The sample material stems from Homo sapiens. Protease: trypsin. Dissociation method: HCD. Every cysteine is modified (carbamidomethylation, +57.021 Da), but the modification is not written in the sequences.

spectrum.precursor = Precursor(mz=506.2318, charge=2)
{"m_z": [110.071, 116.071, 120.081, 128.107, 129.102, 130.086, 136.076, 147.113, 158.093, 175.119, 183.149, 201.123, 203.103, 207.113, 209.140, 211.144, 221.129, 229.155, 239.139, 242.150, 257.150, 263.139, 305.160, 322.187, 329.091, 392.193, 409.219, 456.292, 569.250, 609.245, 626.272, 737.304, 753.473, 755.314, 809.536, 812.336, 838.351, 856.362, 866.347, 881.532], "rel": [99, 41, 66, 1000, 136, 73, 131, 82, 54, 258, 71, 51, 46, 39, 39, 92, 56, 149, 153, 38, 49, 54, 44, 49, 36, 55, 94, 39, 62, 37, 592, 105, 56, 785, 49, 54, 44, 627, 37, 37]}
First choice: [Acetyl]-LTEGCSFR 0.99
PTMs: acetylation on the N-terminus; Elemental formula: C42H66N12O15S; Calculated monoisotopic mass: 1010.4491 Da; Cleavages seen: 7 of 7; Observed mass: 1010.449 Da; Order not fixed by the main ion series: none
Ions assigned: immonium F (120.08); a1 (128.11); y1-NH3 (158.09); y1 (175.12); a2 (229.16); b2-H2O (239.14); b2 (257.15); y2-NH3 (305.16); y2 (322.19); y3-NH3 (392.19); y3 (409.22); y4 (569.25); y5-NH3 (609.25); y5 (626.27); y6-H2O (737.30); y6 (755.31); y7-H2O (838.35); y7 (856.36)